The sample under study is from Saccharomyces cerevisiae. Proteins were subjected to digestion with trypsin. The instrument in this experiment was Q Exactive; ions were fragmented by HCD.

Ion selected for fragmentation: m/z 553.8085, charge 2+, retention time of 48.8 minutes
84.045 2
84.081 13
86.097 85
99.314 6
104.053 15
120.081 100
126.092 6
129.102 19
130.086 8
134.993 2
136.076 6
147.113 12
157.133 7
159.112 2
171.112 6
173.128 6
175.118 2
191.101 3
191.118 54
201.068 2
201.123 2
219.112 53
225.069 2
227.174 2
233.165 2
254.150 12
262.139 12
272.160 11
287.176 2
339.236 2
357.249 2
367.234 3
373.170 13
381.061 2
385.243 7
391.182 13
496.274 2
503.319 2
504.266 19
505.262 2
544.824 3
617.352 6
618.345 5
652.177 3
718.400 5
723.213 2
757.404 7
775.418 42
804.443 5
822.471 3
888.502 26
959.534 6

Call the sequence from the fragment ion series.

With a charge of 2+, the precursor at m/z 553.8085 amounts to 1105.602 Da as a neutral molecule.

The y series goes from the C-terminus, and its starting value is water plus a proton (19.018):
y1 147.113: +128.095 = K
y2 262.139: +115.026 = D
y3 391.182: +129.043 = E
y4 504.266: +113.084 = L/I
y5 617.352: +113.086 = L/I
y6 718.400: +101.048 = T
y7 775.418: +57.018 = G
y8 888.502: +113.084 = L/I
y9 959.534: +71.032 = A
Final y -> MH+: 147.08 = F

Record: peptide FAIGTIIEDK, matched; mass 1105.602 Da, calculated. The steps do not tell L from I, so the letters chosen there are not shown by the ladders.

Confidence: almost certain
Fragment matches:
mz,ion
84.045,imm(E-H2O)
84.081,imm(K-NH3)
86.097,imm(L/I)
120.081,imm(F)
129.102,y1-H2O
130.086,y1-NH3
147.113,y1
171.112,int(IG)
191.118,a2
219.112,b2
227.174,int(II)
254.150,int(IGT-H2O)
262.139,y2
272.160,int(IGT)
373.170,y3-H2O
385.243,int(IGTI)
391.182,y3
504.266,y4
617.352,y5
718.400,y6
757.404,y7-H2O
775.418,y7
888.502,y8
959.534,y9